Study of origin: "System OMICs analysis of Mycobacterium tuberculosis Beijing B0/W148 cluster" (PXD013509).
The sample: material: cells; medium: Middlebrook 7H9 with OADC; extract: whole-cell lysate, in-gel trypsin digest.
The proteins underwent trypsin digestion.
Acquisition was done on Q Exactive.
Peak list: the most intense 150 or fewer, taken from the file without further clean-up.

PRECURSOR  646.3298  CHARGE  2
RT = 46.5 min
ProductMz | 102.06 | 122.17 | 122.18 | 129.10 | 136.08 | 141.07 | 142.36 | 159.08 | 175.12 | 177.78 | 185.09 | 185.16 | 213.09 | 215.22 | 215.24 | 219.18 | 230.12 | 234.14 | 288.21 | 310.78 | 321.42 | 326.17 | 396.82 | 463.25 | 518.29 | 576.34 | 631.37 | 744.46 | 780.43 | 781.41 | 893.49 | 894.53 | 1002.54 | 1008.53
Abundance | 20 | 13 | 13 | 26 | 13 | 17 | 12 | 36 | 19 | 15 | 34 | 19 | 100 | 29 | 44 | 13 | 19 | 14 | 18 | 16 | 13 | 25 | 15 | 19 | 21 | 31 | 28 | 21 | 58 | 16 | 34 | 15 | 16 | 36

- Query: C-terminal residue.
  Lysine, i.e. K.

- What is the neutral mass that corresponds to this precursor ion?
  A neutral mass of 1290.645 Da follows from (m/z − 1.00728) × 2.

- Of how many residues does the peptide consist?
  Residue count: 13.

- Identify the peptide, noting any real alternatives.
  GEPDLGFISAASK
ID confidence: confident, 99%

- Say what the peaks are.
  234.14 (y2 +SK); 463.25 (y5 +SAA); 576.34 (y6 +I); 780.43 (y8 +GF); 893.49 (y9 +L); 1008.53 (y10 +D); 129.10 (y1-18); 159.08 (a2); 326.17 (internal PDL); 102.06 (immonium E)